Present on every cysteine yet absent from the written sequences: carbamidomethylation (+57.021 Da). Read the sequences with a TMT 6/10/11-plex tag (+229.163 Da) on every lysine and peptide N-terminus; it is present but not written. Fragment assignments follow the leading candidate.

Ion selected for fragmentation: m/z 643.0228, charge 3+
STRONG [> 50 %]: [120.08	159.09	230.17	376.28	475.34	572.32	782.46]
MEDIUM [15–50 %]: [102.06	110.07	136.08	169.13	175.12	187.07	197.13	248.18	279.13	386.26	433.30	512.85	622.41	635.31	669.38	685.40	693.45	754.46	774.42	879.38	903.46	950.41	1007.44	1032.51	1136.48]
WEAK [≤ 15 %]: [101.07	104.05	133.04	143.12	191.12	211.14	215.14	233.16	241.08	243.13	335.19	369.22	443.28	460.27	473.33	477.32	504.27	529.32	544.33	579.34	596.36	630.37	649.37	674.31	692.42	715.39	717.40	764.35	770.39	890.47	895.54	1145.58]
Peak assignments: 102.06 (immonium E); 159.09 (immonium W); 175.12 (y1); 230.17 (cleaved tag); 386.26 (b2); 443.28 (b3); 460.27 (y3); 544.33 (a4); 572.32 (b4); 630.37 (y5); 669.38 (b5); 717.40 (y6); 754.46 (a6); 774.42 (y7); 782.46 (b6); 895.54 (b7); 903.46 (y8); 1032.51 (y9)
ID: GVGEPLLEEGSGLWVR (confident)
Elemental formula: C84[13C]4H140N21[15N]O26; Monoisotopic mass: 1926.0414 Da; Precursor mass error: +2.7 ppm; Share of listed intensity explained: 36%; Observed mass: 1926.047 Da

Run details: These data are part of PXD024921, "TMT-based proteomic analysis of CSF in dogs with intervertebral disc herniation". Species of origin: Canis lupus familiaris. Conditions of this sample: material: cerebrospinal fluid; multiplexed groups: intervertebral disc herniation and healthy control, with pooled internal standard. The digest was prepared with trypsin. Run on Q Exactive Plus.